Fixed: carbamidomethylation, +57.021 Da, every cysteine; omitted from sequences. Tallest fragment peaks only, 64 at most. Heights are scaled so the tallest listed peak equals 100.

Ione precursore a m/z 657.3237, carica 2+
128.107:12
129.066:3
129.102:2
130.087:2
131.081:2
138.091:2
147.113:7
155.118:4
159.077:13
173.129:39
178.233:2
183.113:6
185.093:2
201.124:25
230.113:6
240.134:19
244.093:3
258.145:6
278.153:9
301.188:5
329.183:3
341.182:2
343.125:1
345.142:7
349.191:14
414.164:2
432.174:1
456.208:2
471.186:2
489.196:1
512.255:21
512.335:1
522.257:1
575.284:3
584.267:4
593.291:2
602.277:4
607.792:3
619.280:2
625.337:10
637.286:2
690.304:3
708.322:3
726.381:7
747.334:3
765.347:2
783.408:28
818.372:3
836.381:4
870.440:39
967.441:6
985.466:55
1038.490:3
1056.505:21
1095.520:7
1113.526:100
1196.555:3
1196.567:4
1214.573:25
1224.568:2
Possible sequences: {"VTGADSGTLYAMK": "confident"}
Theoretical neutral mass: 1312.6333 Da | Precursor mass error: -0.3 ppm | Matched intensity: 86% | Protein match: Ribosomal protein S6 kinase (LOC113497899, A0A7E5VZH6) | Position in protein: 149-161 | Species: Trichoplusia ni | Observed mass: 1312.633 Da | Residues whose order the peaks leave open: none
Ion assignments: 147.11 y(1)+ | 278.15 y(2)+ | 349.19 y(3)+ | 512.26 y(4)+ | 625.34 y(5)+ | 726.38 y(6)+ | 783.41 y(7)+ | 870.44 y(8)+ | 985.47 y(9)+ | 1056.51 y(10)+ | 1113.53 y(11)+ | 1214.57 y(12)+ | 607.79 y(12)++ | 201.12 b(2)+ | 258.15 b(3)+ | 329.18 b(4)+ | 129.10 y(1)-H2O+ | 130.09 y(1)-NH3+ | 1038.49 y(10)-H2O+ | 1095.52 y(11)-H2O+ | 1196.57 y(12)-H2O+ | 183.11 b(2)-H2O+ | 240.13 b(3)-H2O+ | 173.13 a(2)+ | 301.19 a(4)+ | 129.07 int(GA) | 131.08 int(TG-CO) | 159.08 int(TG) | 230.11 int(TGA) | 244.09 int(GAD) | 345.14 int(TGAD)

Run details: Species in the dataset: Spodoptera frugiperda and Trichoplusia ni. Conditions of this sample: strain: High Five; material: cells; extract: tryptic peptides, high pH reversed-phase prefractionated; method: MaxQuant Andromeda peak list, HCD FTMS. Protein digestion was performed with trypsin. Fragment m/z values are singly charged equivalents where a charge could be assigned, and as recorded otherwise.